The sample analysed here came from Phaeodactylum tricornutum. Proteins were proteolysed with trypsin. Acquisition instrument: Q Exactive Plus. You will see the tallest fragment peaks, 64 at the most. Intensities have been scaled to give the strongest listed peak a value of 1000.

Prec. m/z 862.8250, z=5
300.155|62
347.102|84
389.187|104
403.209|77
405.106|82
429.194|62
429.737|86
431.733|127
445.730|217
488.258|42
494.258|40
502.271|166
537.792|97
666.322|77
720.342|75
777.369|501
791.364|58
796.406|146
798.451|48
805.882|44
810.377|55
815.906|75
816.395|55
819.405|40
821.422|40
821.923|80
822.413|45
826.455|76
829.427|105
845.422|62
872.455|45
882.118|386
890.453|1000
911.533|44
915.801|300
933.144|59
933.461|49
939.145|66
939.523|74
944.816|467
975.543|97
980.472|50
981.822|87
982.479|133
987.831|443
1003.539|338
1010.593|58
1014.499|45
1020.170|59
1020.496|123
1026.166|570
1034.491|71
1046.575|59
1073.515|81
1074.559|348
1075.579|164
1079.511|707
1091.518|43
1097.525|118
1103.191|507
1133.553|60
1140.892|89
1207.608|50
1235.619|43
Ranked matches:
1. M(+15.99)VRPGYGLLAC(+57.02)DESTGTVGTRLESIGLENTEENRQVWR	0.99
Mods: oxidation on M1 and carbamidomethylation on C11 | Matched intensity: 73% | Bond coverage: 18 of 37 | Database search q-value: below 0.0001 | Protein: Fructose-bisphosphate aldolase (FbaC5, B7GE67)
Fragment assignments: 890.453 is b8; 1079.511 is y28^3+; 1026.166 is y27^3+; 1103.191 is y29^3+; 777.369 is b7; 944.816 is y25^3+; 987.831 is y26^3+; 882.118 is y23^3+; 1003.539 is b9; 915.801 is y24^3+; 445.730 is b8^2+; 502.271 is b9^2+; 796.406 is y20^3+; 829.427 is y21^3+; 389.187 is b7^2+; 537.792 is b10^2+; 975.543 is a9; 1140.892 is y30^3+; 429.737 is y6^2+; 347.102 is AC(+57.02)D internal; 405.106 is C(+57.02)DE internal; 666.322 is y10^2+; 403.209 is b3; 826.455 is b8-CH4SO; 720.342 is b6; 815.906 is y13^2+; 300.155 is GLE internal; 980.472 is y16^2+; 494.258 is y7^2+